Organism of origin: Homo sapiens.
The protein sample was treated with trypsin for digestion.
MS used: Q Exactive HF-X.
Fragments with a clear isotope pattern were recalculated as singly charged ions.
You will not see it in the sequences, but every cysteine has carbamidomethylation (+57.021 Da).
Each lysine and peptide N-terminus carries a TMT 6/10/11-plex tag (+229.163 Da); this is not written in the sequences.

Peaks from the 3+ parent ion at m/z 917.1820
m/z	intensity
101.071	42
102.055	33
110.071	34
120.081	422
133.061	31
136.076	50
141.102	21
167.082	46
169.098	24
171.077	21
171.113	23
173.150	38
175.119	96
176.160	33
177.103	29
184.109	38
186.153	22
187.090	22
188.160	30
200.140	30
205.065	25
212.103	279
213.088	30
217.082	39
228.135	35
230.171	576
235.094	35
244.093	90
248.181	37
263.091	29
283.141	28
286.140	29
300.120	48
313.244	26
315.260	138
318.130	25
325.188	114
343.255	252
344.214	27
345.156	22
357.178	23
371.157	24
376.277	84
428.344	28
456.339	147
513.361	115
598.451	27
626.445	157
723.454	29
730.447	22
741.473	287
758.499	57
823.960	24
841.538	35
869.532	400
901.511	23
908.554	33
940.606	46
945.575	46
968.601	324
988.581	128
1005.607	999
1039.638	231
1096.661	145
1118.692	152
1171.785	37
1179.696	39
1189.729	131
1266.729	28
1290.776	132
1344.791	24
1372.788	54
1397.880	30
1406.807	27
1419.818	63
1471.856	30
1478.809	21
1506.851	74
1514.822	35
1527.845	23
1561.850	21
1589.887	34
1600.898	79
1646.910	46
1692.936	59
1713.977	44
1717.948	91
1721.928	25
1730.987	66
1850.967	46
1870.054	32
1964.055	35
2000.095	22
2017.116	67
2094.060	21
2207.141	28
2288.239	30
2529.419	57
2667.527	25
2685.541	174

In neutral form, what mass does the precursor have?
The value is 2748.524 Da, the product of (m/z − 1.00728) and 3.

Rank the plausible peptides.
  IIGLDQVAGM(+15.99)SETALPGAFKTR (confident, 99%)

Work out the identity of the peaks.
imm(Q): 101.07
imm(E): 102.06
imm(F): 120.08
internal IG: 171.11
y1: 175.12
internal QV-CO: 200.14
internal GM(+15.99): 205.07
internal SE: 217.08
internal QV: 228.14
intact tag: 230.17
internal DQ: 244.09
internal GLD: 286.14
internal SET-H2O: 300.12
a1: 315.26
internal SET: 318.13
b1: 343.26
internal LDQ: 357.18
a2: 428.34
b2: 456.34
b3: 513.36
a4: 598.45
b4: 626.45
internal PGAFK: 730.45
b5: 741.47
a6: 841.54
b6: 869.53
y6: 908.55
a7: 940.61
b7: 968.60
y7-NH3: 988.58
y7: 1005.61
b8: 1039.64
b9: 1096.66
y8: 1118.69
b10-CH4SO: 1179.70
y9: 1189.73
b11-CH4SO: 1266.73
y10: 1290.78
y11: 1419.82
y12: 1506.85
y13-CH4SO: 1589.89
y14-CH4SO: 1646.91
y15-CH4SO: 1717.95

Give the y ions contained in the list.
y1, y6, y7, y8, y9, y10, y11 and y12.

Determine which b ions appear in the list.
b1, b2, b3, b4, b5, b6, b7, b8 and b9.

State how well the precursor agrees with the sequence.
m/z calculated: 917.1823. Resulting error: -0.3 ppm.